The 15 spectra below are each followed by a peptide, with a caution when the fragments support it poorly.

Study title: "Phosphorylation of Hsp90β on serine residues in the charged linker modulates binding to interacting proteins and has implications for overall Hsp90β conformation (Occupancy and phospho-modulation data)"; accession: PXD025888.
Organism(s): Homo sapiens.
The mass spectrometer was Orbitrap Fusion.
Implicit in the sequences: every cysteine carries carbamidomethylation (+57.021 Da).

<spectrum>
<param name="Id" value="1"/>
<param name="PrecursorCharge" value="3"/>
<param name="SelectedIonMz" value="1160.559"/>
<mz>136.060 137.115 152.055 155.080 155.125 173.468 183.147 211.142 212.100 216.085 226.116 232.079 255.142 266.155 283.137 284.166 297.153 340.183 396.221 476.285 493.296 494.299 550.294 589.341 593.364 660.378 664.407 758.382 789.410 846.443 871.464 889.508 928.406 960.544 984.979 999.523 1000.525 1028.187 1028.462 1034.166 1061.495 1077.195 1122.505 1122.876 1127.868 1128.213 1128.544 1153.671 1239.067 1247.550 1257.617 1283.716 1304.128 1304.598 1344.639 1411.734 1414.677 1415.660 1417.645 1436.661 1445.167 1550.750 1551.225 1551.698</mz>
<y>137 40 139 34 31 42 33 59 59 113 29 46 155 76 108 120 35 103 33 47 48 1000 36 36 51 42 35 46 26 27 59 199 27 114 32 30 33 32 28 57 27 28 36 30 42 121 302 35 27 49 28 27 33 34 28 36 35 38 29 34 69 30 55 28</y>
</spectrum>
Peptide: GPGAPGLAHLQESQAGS(+79.97)DTDVEEGK(+8.01)APQAVPLEK(+8.01), probability 0.65 or GPGAPGLAHLQESQAGSDT(+79.97)DVEEGK(+8.01)APQAVPLEK(+8.01), probability 0.20 or GPGAPGLAHLQES(+79.97)QAGSDTDVEEGK(+8.01)APQAVPLEK(+8.01), probability 0.10
Neutral mass: 3478.655 Da
Assignments for the first candidate: {"155.13": "y1", "284.17": "y2", "494.30": "y4", "593.36": "y5", "664.41": "y6", "889.51": "y8", "960.54": "y9", "1153.67": "y11", "1411.73": "y13", "1550.75": "y29²⁺", "155.08": "b2", "212.10": "b3", "283.14": "b4", "550.29": "b7", "758.38": "b9", "871.46": "b10", "999.52": "b11", "1128.54": "b12", "1414.68": "b15", "137.12": "y1-H2O", "266.16": "y2-H2O", "476.29": "y4-H2O", "255.14": "a4", "1127.87": "parent-H3PO4³⁺", "183.15": "int. PL-CO", "211.14": "int. PL", "226.12": "int. PQ", "297.15": "int. APQ", "340.18": "int. PLE", "396.22": "int. PQAV", "589.34": "int. PGLAHL", "1000.53": "b11 13C", "1128.21": "parent-H3PO4³⁺ 13C", "1415.66": "b15 13C"}

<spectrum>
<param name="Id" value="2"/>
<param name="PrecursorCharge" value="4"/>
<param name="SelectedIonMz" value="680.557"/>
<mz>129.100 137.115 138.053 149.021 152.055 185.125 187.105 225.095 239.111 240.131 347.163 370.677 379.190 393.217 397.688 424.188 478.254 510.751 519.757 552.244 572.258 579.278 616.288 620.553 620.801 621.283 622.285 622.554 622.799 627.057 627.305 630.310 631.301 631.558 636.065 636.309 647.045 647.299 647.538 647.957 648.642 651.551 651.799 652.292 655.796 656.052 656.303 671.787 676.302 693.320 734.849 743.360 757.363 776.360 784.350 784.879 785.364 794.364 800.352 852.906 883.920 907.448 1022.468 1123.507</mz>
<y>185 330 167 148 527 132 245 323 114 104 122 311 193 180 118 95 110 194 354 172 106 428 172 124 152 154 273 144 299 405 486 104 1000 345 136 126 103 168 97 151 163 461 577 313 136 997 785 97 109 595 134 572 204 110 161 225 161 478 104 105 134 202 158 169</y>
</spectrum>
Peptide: HSQAQS(+79.97)K(+8.01)PTT(+79.97)PEK(+8.01)TDLTNGEHAR(+10.01), probability 0.95
Monoisotopic mass: 2718.2010 Da; Neutral mass: 2718.199 Da
Assignments: {"185.13": "y1", "393.22": "y3", "579.28": "y5", "693.32": "y6", "347.16": "y6²⁺", "794.36": "y7", "397.69": "y7²⁺", "907.45": "y8", "1022.47": "y9", "1123.51": "y10", "630.31": "y11²⁺", "743.36": "y13²⁺", "622.29": "y16³⁺", "225.10": "b2", "424.19": "b4", "552.24": "b5", "676.30": "b17³⁺", "776.36": "y7-H2O", "734.85": "y13-NH3²⁺", "784.88": "y14-H3PO4²⁺", "883.92": "y16-H3PO4²⁺", "757.36": "b7-H3PO4", "379.19": "b7-H3PO4²⁺", "800.35": "b14-H3PO4²⁺", "656.05": "parent-H3PO4⁴⁺", "656.30": "parent-H3PO4⁴⁺ 13C"}

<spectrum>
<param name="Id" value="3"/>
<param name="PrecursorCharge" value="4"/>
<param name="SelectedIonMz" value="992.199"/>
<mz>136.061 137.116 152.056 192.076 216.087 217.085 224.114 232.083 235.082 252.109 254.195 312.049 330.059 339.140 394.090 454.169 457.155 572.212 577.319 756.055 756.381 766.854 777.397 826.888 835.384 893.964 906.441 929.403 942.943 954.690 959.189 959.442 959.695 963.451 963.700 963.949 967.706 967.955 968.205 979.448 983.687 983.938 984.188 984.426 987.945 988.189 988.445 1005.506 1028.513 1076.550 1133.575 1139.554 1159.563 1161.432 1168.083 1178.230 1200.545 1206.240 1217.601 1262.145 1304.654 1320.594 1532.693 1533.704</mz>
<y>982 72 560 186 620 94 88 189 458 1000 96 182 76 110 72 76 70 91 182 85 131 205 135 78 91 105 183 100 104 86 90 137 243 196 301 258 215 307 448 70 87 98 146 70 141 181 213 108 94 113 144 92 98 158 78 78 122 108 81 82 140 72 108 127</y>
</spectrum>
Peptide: NHSDSSTSESEVSSVS(+79.97)PLK(+8.01)NK(+8.01)HPDEDAVEAEGHEVK(+8.01), probability 0.90
Monoisotopic mass: 3964.7662 Da; Neutral mass: 3964.767 Da
Assignments: {"254.20": "y2", "577.32": "y5", "777.40": "y7", "906.44": "y8", "1005.51": "y9", "1076.55": "y10", "1532.69": "y14", "766.85": "y14²⁺", "835.38": "y15²⁺", "1028.51": "y18²⁺", "1133.58": "y20²⁺", "756.06": "y20³⁺", "963.70": "y35⁴⁺", "252.11": "b2", "339.14": "b3", "454.17": "b4", "1161.43": "b11", "137.12": "y1-H2O", "1168.08": "y21-H3PO4²⁺", "1304.65": "y24-H3PO4²⁺", "235.08": "b2-NH3", "572.21": "b11-H2O²⁺", "224.11": "a2", "967.71": "parent-H3PO4⁴⁺", "987.95": "parent-NH3⁴⁺", "457.16": "int. PDED", "756.38": "y20³⁺ 13C", "963.95": "y35⁴⁺ 13C", "967.96": "parent-H3PO4⁴⁺ 13C", "968.21": "parent-H3PO4⁴⁺ 13C2", "988.19": "parent-NH3⁴⁺ 13C", "988.45": "parent-NH3⁴⁺ 13C2", "1533.70": "y14 13C"}

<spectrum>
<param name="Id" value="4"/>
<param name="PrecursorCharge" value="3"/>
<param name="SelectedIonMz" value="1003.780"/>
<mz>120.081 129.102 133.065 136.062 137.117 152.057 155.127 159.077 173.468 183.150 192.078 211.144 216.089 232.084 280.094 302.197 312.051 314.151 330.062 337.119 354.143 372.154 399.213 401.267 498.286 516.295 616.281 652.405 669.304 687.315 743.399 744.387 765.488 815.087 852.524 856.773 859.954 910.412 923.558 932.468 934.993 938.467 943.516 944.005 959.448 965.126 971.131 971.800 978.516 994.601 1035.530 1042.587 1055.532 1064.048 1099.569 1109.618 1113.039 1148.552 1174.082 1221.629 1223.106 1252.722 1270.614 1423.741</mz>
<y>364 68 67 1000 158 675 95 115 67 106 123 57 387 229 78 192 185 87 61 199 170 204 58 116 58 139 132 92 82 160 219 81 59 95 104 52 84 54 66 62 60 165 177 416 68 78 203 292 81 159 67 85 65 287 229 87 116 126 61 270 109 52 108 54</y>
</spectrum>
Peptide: TGSGS(+79.97)PFAGNS(+79.97)PAR(+10.01)EGEQDAASLK(+8.01)DVFK(+8.01), probability 0.80 or TGS(+79.97)GSPFAGNS(+79.97)PAR(+10.01)EGEQDAASLK(+8.01)DVFK(+8.01), probability 0.15
Neutral mass: 3008.318 Da
Assignments for the first candidate: {"155.13": "y1", "302.20": "y2", "401.27": "y3", "516.30": "y4", "652.41": "y5", "765.49": "y6", "852.52": "y7", "923.56": "y8", "994.60": "y9", "1109.62": "y10", "1423.74": "y13", "859.95": "y15²⁺", "944.01": "y17²⁺", "1113.04": "y20²⁺", "1148.55": "y21²⁺", "1270.61": "y23²⁺", "159.08": "b2", "137.12": "y1-H2O", "498.29": "y4-H2O", "934.99": "y17-H2O²⁺", "978.52": "y18-H3PO4²⁺", "1035.53": "y19-H3PO4²⁺", "1064.05": "y20-H3PO4²⁺", "1099.57": "y21-H3PO4²⁺", "1221.63": "y23-H3PO4²⁺", "372.15": "b5-H3PO4", "616.28": "b7-H3PO4", "687.32": "b8-H3PO4", "971.13": "parent-H3PO4³⁺", "120.08": "imm. F"}

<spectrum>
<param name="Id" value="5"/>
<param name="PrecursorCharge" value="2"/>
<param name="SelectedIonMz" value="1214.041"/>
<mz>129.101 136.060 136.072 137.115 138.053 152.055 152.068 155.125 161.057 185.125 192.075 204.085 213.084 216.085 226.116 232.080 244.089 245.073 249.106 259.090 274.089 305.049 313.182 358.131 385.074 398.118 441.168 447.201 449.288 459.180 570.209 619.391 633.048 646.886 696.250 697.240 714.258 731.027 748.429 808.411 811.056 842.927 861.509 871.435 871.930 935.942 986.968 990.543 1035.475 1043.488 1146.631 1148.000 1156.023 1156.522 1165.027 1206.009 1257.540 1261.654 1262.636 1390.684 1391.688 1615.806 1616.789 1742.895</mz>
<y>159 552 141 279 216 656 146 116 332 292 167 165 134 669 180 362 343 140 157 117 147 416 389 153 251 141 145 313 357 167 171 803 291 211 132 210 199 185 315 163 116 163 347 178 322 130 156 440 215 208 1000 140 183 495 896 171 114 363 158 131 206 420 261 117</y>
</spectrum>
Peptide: NENTEGS(+79.97)PQEDGVELEGLK(+8.01)QR(+10.01), probability 0.99
Monoisotopic mass: 2426.0718 Da; Neutral mass: 2426.067 Da
Assignments: {"185.13": "y1", "313.18": "y2", "449.29": "y3", "619.39": "y5", "748.43": "y6", "861.51": "y7", "990.54": "y8", "1146.63": "y10", "1261.65": "y11", "1390.68": "y12", "1615.81": "y14", "808.41": "y14²⁺", "1035.48": "y18²⁺", "244.09": "b2", "358.13": "b3", "459.18": "b4", "842.93": "y15-H3PO4²⁺", "871.44": "y16-H3PO4²⁺", "935.94": "y17-H3PO4²⁺", "1043.49": "y19-H3PO4²⁺", "1148.00": "y20-H2O²⁺", "441.17": "b4-H2O", "570.21": "b5-H2O", "714.26": "b7-H3PO4", "1165.03": "parent-H3PO4²⁺", "226.12": "int. PQ", "245.07": "int. ED", "871.93": "y16-H3PO4²⁺ 13C", "1262.64": "y11 13C", "1391.69": "y12 13C", "1616.79": "y14 13C"}

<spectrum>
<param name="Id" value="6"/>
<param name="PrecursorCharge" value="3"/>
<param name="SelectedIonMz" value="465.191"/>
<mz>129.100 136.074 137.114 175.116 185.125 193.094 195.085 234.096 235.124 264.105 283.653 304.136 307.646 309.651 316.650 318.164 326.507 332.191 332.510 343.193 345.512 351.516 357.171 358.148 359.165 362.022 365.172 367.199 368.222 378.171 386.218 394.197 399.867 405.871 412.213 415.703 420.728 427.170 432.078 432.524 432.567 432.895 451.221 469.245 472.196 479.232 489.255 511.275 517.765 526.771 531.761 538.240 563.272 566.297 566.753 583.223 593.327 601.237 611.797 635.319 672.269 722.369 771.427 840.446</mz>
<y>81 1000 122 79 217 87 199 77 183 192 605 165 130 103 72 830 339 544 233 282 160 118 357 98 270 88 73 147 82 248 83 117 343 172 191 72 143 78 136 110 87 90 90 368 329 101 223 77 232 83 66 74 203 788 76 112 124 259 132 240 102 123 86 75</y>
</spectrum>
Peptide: YGHS(+79.97)K(+8.01)S(+79.97)PHFR(+10.01), probability 0.99
Monoisotopic mass: 1392.5496 Da; Neutral mass: 1392.551 Da
Assignments: {"185.13": "y1", "332.19": "y2", "469.25": "y3", "235.12": "y3²⁺", "566.30": "y4", "283.65": "y4²⁺", "358.15": "b3", "635.32": "y5-H3PO4", "318.16": "y5-H3PO4²⁺", "771.43": "y6-H3PO4", "386.22": "y6-H3PO4²⁺", "538.24": "y8-H3PO4²⁺", "566.75": "y9-H3PO4²⁺", "427.17": "b4-H3PO4", "563.27": "b5-H3PO4", "193.09": "a2", "432.52": "parent-H3PO4³⁺", "195.09": "int. GH", "136.07": "imm. Y"}

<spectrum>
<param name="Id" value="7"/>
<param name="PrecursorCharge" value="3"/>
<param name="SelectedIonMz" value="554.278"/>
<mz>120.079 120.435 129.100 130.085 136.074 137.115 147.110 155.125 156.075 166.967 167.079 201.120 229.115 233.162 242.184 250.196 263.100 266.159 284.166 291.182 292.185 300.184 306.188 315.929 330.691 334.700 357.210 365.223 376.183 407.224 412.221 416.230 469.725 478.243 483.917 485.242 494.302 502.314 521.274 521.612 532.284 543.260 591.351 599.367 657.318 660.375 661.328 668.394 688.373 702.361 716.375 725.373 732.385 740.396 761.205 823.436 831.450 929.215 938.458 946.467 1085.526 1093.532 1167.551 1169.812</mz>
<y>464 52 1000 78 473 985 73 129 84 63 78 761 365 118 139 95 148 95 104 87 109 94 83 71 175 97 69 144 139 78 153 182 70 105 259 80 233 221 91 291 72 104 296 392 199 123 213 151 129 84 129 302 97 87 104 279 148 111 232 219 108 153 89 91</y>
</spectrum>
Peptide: LK(+8.01)DLFDYS(+79.97)PPLHK, probability 0.99
Monoisotopic mass: 1659.8153 Da; Neutral mass: 1659.812 Da
Assignments: {"147.11": "y1", "284.17": "y2", "494.30": "y4", "591.35": "y5", "250.20": "b2", "365.22": "b3", "740.40": "b6", "129.10": "y1-H2O", "130.09": "y1-NH3", "266.16": "y2-H2O", "660.38": "y6-H3PO4", "330.69": "y6-H3PO4²⁺", "823.44": "y7-H3PO4", "412.22": "y7-H3PO4²⁺", "938.46": "y8-H3PO4", "1085.53": "y9-H3PO4", "543.26": "y9-H3PO4²⁺", "657.32": "y11-H3PO4²⁺", "725.37": "y12-H3PO4²⁺", "521.61": "parent-H3PO4³⁺", "376.18": "int. DLF", "120.08": "imm. F", "136.07": "imm. Y"}

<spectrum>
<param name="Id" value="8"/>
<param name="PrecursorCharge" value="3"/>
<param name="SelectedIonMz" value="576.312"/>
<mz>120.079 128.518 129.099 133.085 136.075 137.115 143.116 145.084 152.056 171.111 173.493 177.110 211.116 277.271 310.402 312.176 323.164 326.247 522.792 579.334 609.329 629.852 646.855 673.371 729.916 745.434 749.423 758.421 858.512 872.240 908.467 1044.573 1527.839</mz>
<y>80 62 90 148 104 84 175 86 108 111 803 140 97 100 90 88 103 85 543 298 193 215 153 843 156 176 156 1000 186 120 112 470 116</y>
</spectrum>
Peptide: LGLSTLGELK(+8.01)QNLS(+79.97)R(+10.01), probability 0.99
Monoisotopic mass: 1725.9145 Da; Neutral mass: 1725.914 Da
Assignments: {"171.11": "b2", "609.33": "y5-H3PO4", "745.43": "y6-H3PO4", "858.51": "y7-H3PO4", "1044.57": "y9-H3PO4", "522.79": "y9-H3PO4²⁺", "579.33": "y10-H3PO4²⁺", "629.85": "y11-H3PO4²⁺", "673.37": "y12-H3PO4²⁺", "729.92": "y13-H3PO4²⁺", "758.42": "y14-H3PO4²⁺", "143.12": "a2"}

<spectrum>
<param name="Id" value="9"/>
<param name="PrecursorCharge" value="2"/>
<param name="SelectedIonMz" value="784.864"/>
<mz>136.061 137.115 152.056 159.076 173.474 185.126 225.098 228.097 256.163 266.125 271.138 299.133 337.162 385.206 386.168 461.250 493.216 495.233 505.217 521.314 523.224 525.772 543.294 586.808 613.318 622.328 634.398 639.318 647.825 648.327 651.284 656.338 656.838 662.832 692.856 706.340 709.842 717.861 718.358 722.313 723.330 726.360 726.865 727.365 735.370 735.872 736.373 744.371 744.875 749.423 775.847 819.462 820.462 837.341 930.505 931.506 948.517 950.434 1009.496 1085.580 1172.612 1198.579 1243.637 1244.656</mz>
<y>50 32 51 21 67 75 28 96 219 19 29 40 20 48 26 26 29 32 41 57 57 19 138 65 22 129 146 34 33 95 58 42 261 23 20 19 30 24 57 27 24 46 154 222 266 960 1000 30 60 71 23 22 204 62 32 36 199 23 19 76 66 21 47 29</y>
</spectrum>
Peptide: SAS(+79.97)ASHQADIK(+8.01)EAR(+10.01), probability 0.98
Monoisotopic mass: 1567.7111 Da; Neutral mass: 1567.713 Da
Assignments: {"185.13": "y1", "256.16": "y2", "385.21": "y3", "521.31": "y4", "634.40": "y5", "749.42": "y6", "820.46": "y7", "948.52": "y8", "1085.58": "y9", "543.29": "y9²⁺", "1172.61": "y10", "586.81": "y10²⁺", "1243.64": "y11", "622.33": "y11²⁺", "159.08": "b2", "930.51": "y8-H2O", "613.32": "y11-H2O²⁺", "656.84": "y12-H3PO4²⁺", "228.10": "b3-H3PO4", "299.13": "b4-H3PO4", "386.17": "b5-H3PO4", "523.22": "b6-H3PO4", "651.28": "b7-H3PO4", "722.31": "b8-H3PO4", "837.34": "b9-H3PO4", "950.43": "b10-H3PO4", "735.87": "parent-H3PO4²⁺", "775.85": "parent-H2O²⁺", "225.10": "int. SH", "266.13": "int. HQ", "337.16": "int. HQA", "736.37": "parent-H3PO4²⁺ 13C", "931.51": "y8-H2O 13C", "1244.66": "y11 13C"}

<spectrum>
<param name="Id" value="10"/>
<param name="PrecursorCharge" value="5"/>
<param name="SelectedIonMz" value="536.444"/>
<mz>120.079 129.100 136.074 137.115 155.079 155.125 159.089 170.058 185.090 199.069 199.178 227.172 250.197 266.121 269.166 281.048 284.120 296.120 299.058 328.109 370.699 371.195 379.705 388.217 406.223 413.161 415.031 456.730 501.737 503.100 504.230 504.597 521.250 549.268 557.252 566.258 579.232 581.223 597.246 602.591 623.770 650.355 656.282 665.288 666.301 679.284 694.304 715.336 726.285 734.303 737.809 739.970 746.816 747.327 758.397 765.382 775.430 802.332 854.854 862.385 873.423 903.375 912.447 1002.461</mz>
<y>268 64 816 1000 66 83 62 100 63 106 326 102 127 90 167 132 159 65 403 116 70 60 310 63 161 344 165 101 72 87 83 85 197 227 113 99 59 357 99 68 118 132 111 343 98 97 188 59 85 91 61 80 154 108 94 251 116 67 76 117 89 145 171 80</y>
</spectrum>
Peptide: LLK(+8.01)PGEEPSEYT(+79.97)DEEDTK(+8.01)DHNK(+8.01), probability 0.90 or LLK(+8.01)PGEEPS(+79.97)EYTDEEDTK(+8.01)DHNK(+8.01), probability 0.05
Monoisotopic mass: 2677.1858 Da; Neutral mass: 2677.184 Da
Assignments for the first candidate: {"155.13": "y1", "269.17": "y2", "406.22": "y3", "521.25": "y4", "758.40": "y6", "379.71": "y6²⁺", "873.42": "y7", "1002.46": "y8", "501.74": "y8²⁺", "566.26": "y9²⁺", "623.77": "y10²⁺", "227.17": "b2", "775.43": "b7", "388.22": "b7²⁺", "903.38": "b15²⁺", "137.12": "y1-H2O", "370.70": "y6-H2O²⁺", "371.20": "y6-NH3²⁺", "557.25": "y9-H2O²⁺", "665.29": "y11-H3PO4²⁺", "746.82": "y12-H3PO4²⁺", "854.85": "y14-H3PO4²⁺", "199.18": "a2", "284.12": "int. PGE", "413.16": "int. PGEE", "597.25": "int. PGEEPS", "136.07": "imm. Y", "747.33": "y12-H3PO4²⁺ 13C"}

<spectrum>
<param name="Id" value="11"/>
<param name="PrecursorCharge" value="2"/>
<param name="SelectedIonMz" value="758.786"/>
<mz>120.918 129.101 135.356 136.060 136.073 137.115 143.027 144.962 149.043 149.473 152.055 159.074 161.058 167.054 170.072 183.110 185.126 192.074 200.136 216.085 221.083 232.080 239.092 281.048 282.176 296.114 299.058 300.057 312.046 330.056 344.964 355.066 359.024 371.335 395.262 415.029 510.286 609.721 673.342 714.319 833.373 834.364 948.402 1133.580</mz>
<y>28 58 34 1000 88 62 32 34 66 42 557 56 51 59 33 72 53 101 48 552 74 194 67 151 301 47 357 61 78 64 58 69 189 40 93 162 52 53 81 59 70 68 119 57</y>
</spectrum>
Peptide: no confident match
Neutral mass: 1515.557 Da

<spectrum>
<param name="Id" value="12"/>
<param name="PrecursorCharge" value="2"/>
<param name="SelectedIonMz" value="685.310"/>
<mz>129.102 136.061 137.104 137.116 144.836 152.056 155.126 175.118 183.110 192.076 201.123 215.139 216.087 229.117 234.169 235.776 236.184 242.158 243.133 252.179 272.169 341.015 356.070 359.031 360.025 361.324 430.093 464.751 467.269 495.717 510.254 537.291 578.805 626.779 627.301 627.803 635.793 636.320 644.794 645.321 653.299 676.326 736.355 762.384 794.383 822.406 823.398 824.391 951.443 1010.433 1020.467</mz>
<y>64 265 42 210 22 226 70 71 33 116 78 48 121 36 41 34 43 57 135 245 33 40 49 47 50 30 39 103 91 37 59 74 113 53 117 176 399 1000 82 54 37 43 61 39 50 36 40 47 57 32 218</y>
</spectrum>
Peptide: DLDR(+10.01)PESQS(+79.97)PK(+8.01), probability 0.95
Monoisotopic mass: 1368.6041 Da; Neutral mass: 1368.605 Da
Assignments: {"155.13": "y1", "252.18": "y2", "627.80": "y10²⁺", "229.12": "b2", "510.25": "b4", "736.36": "b6", "823.40": "b7", "951.44": "b8", "137.12": "y1-H2O", "234.17": "y2-H2O", "762.38": "y7-H3PO4", "464.75": "y8-H3PO4²⁺", "578.81": "y10-H3PO4²⁺", "1020.47": "b9-H3PO4", "201.12": "a2", "636.32": "parent-H3PO4²⁺", "676.33": "parent-H2O²⁺"}

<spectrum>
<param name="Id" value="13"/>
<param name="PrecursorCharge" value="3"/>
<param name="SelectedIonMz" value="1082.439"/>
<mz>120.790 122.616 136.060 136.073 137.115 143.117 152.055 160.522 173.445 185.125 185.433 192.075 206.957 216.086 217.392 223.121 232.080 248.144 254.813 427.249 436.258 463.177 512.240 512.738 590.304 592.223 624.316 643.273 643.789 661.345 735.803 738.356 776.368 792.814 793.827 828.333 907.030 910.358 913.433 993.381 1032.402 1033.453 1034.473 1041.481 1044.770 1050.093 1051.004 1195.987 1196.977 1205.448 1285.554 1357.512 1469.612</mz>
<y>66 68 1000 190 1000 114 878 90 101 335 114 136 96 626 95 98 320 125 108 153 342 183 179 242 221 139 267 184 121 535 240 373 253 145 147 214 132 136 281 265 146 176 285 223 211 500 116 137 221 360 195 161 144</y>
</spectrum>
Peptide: GLK(+8.01)EGMNPSYDEYADS(+79.97)DEDQHDAYLER(+10.01), probability 0.95
Monoisotopic mass: 3244.2935 Da; Neutral mass: 3244.295 Da
Assignments: {"185.13": "y1", "427.25": "y3", "590.30": "y4", "661.35": "y5", "776.37": "y6", "913.43": "y7", "1041.48": "y8", "1285.55": "y10", "643.27": "y10²⁺", "436.26": "b4", "624.32": "b6", "738.36": "b7", "512.24": "y8-H2O²⁺", "512.74": "y8-NH3²⁺", "1469.61": "y12-H3PO4", "792.81": "y13-H3PO4²⁺", "828.33": "y14-H3PO4²⁺", "1205.45": "y20-H3PO4²⁺", "143.12": "a2", "463.18": "int. PSYD", "592.22": "int. PSYDE", "136.07": "imm. Y"}

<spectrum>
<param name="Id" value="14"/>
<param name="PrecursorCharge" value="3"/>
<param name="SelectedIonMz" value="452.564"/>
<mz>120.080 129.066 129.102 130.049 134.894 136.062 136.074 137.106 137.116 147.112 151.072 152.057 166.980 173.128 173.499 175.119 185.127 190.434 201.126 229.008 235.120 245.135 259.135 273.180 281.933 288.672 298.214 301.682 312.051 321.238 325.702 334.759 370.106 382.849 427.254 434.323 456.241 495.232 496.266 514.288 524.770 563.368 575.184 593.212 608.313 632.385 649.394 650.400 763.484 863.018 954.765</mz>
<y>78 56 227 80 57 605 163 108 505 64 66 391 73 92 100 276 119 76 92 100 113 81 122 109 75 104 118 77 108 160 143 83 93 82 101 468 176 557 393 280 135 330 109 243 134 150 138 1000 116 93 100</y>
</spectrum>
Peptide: K(+8.01)S(+79.97)SSDLSEIR(+10.01)K(+8.01), probability 0.65 or K(+8.01)SS(+79.97)SDLSEIR(+10.01)K(+8.01), probability 0.25 or K(+8.01)SSS(+79.97)DLSEIR(+10.01)K(+8.01), probability 0.10
Neutral mass: 1354.670 Da
Assignments for the first candidate: {"321.24": "y2", "434.32": "y3", "563.37": "y4", "650.40": "y5", "325.70": "y5²⁺", "763.48": "y6", "593.21": "b5", "137.12": "y1-H2O", "273.18": "y4-H2O²⁺", "632.39": "y5-H2O", "495.23": "b5-H3PO4", "608.31": "b6-H3PO4"}

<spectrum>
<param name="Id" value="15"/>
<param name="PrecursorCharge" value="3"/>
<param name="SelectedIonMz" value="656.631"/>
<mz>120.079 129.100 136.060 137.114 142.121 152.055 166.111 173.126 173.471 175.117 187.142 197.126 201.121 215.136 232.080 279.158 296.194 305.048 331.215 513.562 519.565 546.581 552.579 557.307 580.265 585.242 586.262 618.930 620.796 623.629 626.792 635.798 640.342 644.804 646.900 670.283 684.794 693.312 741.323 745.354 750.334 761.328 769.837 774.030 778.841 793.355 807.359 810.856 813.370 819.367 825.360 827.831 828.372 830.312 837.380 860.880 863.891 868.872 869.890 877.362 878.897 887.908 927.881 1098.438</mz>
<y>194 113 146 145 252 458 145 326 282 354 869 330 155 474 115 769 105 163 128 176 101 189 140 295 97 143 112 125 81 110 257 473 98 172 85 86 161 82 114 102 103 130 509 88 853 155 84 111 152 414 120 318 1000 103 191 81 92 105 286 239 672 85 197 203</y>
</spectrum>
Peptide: ITVGNDHFCVST(+79.97)PERR, probability 0.85 or ITVGNDHFCVS(+79.97)TPERR, probability 0.15
Monoisotopic mass: 1966.8721 Da; Neutral mass: 1966.871 Da
Assignments for the first candidate: {"175.12": "y1", "331.22": "y2", "166.11": "y2²⁺", "557.31": "y4", "279.16": "y4²⁺", "825.36": "y6", "684.79": "y10²⁺", "827.83": "y13²⁺", "877.36": "y14²⁺", "585.24": "y14³⁺", "927.88": "y15²⁺", "618.93": "y15³⁺", "215.14": "b2", "640.34": "y5-H3PO4", "635.80": "y10-H3PO4²⁺", "693.31": "y11-H3PO4²⁺", "750.33": "y12-H3PO4²⁺", "778.84": "y13-H3PO4²⁺", "828.37": "y14-H3PO4²⁺", "878.90": "y15-H3PO4²⁺", "197.13": "b2-H2O", "296.19": "b3-H2O", "187.14": "a2", "173.13": "int. TV-CO", "201.12": "int. TV", "120.08": "imm. F"}